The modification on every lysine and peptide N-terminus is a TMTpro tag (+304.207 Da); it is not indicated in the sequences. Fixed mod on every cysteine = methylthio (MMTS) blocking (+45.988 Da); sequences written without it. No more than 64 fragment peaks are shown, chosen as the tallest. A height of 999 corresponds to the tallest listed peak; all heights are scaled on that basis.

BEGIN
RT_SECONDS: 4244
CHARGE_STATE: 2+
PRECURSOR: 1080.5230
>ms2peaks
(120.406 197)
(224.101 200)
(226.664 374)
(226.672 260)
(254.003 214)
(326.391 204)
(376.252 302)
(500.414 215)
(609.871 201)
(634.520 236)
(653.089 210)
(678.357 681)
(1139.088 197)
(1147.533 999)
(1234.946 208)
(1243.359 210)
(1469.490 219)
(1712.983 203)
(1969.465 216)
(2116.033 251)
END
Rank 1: ALFDFDPQEDGELGFR
P(correct): 0.60
Neutral mass: 2159.031 Da
Matched peaks: 376.25 [b1+], 678.36 [y6+], 1147.53 [y10+]

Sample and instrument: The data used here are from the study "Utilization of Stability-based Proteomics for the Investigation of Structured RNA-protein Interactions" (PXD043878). Material from Homo sapiens was analysed. The sample was digested using trypsin. Instrument used: Orbitrap Exploris 480. Fragmentation used: HCD.